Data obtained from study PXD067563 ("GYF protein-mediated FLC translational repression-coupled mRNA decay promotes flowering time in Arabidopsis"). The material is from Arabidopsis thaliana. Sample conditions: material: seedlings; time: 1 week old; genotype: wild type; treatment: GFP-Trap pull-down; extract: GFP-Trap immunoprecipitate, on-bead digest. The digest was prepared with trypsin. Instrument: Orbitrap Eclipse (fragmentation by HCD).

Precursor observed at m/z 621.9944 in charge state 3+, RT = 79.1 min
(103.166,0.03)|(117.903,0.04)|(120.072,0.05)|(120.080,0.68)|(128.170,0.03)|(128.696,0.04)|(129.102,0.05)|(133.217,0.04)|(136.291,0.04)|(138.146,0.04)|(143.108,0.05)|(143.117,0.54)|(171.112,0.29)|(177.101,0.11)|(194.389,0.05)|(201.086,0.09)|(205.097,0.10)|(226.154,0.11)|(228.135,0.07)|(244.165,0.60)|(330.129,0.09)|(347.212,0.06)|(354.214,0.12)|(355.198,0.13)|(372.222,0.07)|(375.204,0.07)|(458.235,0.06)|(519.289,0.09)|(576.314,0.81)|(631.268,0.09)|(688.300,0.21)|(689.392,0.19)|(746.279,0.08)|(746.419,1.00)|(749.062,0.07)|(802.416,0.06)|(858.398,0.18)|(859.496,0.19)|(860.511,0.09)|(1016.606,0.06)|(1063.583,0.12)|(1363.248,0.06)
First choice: AVAEEMGIGFLGIGFQPK, probability 0.99
PTMs: none; Calculated monoisotopic mass: 1862.9601 Da; Mass error: +0.7 ppm; Intensity explained: 86%; Cleavages seen: 12 of 17; Precursor neutral mass: 1862.961 Da
Marked peaks: imm. F 120.080, y(1)-H2O 129.102, a(2) 143.117, b(2) 171.112, int GF-CO 177.101, int AE 201.086, int GF 205.097, y(2)-H2O 226.154, int GIG 228.135, y(2) 244.165, int AEE 330.129, y(3)-H2O 354.214, y(3)-NH3 355.198, y(3) 372.222, int GIGF 375.204, y(4) 519.289, y(5) 576.314, b(6) 631.268, b(7) 688.300, y(6) 689.392, y(7) 746.419, b(9) 858.398, y(8) 859.496, y(10) 1063.583